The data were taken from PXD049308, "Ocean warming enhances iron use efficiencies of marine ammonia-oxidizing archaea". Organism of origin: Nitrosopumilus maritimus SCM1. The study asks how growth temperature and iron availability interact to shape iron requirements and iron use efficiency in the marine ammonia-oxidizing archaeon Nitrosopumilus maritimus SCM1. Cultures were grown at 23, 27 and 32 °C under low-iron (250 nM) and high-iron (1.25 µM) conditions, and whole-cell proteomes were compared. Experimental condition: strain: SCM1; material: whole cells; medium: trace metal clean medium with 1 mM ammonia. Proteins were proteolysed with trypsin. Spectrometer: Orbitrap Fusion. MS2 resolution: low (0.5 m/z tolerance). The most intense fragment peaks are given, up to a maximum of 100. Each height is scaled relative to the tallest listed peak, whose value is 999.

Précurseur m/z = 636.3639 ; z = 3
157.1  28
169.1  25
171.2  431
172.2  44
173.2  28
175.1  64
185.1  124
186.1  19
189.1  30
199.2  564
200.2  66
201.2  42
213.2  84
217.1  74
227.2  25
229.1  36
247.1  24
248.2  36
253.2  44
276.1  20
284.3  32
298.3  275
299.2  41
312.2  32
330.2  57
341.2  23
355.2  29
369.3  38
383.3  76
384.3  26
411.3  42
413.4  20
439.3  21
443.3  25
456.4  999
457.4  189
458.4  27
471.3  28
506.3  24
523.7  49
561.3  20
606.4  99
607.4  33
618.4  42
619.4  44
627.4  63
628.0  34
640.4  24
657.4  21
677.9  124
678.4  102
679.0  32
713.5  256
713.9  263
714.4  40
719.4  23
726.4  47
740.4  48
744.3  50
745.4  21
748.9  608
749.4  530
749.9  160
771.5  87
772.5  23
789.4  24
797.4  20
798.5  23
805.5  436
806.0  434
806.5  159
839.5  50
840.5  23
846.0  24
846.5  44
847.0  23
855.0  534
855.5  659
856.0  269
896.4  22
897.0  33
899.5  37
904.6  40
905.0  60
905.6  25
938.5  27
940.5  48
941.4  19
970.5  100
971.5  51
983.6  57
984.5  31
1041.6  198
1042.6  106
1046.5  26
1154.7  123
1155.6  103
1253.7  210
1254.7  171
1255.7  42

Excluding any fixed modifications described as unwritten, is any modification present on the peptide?
Modifications to report: none.

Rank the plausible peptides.
VVVIAATNRPDSIDPALR 99%

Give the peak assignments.
175.1 -> y1+ | 456.4 -> y4+ | 771.5 -> y7+ | 983.6 -> y9+ | 1253.7 -> y11+ | 627.4 -> y11++ | 677.9 -> y12++ | 713.5 -> y13++ | 748.9 -> y14++ | 805.5 -> y15++ | 855.0 -> y16++ | 904.6 -> y17++ | 199.2 -> b2+ | 298.3 -> b3+ | 411.3 -> b4+ | 171.2 -> a2+ | 457.4 -> y4+ isotope | 772.5 -> y7+ isotope | 984.5 -> y9+ isotope | 1254.7 -> y11+ isotope